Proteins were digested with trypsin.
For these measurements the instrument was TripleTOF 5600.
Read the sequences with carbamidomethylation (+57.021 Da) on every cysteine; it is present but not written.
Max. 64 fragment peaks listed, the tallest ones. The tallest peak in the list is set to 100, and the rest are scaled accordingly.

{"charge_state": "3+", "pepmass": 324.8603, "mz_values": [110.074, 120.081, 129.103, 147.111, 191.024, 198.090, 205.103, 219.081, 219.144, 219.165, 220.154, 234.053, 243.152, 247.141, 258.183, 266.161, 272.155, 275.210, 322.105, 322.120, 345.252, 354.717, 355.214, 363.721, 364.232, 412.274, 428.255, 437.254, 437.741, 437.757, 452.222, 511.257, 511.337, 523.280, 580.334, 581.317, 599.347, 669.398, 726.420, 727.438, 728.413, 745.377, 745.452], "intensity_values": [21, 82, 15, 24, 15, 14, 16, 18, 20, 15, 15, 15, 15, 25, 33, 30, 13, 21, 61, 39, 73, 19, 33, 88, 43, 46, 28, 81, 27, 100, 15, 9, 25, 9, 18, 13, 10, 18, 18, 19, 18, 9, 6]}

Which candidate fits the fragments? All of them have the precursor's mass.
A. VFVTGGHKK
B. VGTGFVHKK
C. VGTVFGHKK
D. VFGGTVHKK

D.

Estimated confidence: 99%
Assignments:
110.07 → Imm-H
120.08 → Imm-F
129.10 → y1-H2O
147.11 → y1
247.14 → b2
258.18 → y2-NH3
266.16 → int(HK)
275.21 → y2
354.72 → y7-H2O^2
363.72 → y7^2
412.27 → y3
437.25 → y8^2
511.34 → y4
669.40 → y6
726.42 → y7